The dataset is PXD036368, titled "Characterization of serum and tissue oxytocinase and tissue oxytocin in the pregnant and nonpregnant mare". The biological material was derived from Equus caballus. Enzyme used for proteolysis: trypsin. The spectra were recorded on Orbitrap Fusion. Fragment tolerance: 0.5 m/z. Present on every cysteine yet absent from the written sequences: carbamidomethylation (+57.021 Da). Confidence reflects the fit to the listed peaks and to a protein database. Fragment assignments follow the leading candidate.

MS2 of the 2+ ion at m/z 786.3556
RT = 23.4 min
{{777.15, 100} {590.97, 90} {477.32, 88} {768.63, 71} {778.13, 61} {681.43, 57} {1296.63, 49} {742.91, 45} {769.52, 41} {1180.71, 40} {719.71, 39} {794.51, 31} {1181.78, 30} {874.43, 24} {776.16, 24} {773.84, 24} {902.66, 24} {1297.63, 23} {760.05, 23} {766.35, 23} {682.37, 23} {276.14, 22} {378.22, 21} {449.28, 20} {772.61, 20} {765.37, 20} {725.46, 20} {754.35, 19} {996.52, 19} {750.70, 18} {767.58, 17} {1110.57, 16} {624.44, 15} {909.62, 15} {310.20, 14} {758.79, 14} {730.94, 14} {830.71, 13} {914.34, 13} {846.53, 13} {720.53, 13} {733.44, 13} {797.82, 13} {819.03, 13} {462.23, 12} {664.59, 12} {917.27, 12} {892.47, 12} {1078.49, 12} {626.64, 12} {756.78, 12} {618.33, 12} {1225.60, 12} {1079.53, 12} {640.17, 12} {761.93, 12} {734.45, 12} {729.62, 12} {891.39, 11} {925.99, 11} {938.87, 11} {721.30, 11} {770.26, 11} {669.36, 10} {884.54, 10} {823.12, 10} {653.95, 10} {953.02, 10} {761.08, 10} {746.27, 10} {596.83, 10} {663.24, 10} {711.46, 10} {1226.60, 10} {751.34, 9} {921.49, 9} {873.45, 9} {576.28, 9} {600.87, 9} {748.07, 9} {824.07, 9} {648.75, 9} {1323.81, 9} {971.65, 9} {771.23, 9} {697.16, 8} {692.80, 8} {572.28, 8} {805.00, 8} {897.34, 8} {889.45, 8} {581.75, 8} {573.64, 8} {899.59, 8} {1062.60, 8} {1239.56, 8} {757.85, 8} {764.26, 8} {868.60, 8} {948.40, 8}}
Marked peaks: {"477.32": "y5", "624.44": "y6 +F", "681.43": "y7 +G", "794.51": "y8 +I", "909.62": "y9 +D", "996.52": "y10 +S", "1110.57": "y11 +N", "1225.60": "y12 +D", "1296.63": "y13 +A", "462.23": "b4", "576.28": "b5 +N", "663.24": "b6 +S", "891.39": "b8 +DI", "948.40": "b9 +G", "1239.56": "b12 +FGS", "892.47": "y9-17", "873.45": "b8-18", "874.43": "b8-17", "1078.49": "b10-17", "276.14": "y2 or b2", "777.15": "prec-18^2+", "682.37": "y7 isotope", "1226.60": "y12 isotope", "1297.63": "y13 isotope"}
Candidate peptides: {"FQADNSDIGFGSGTR": "99%"}
Modifications: none
Elemental formula: C66H98N20O25
Error: -2.9 ppm
Bond coverage: 10 of 14
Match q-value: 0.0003
Neutral mass: 1570.697 Da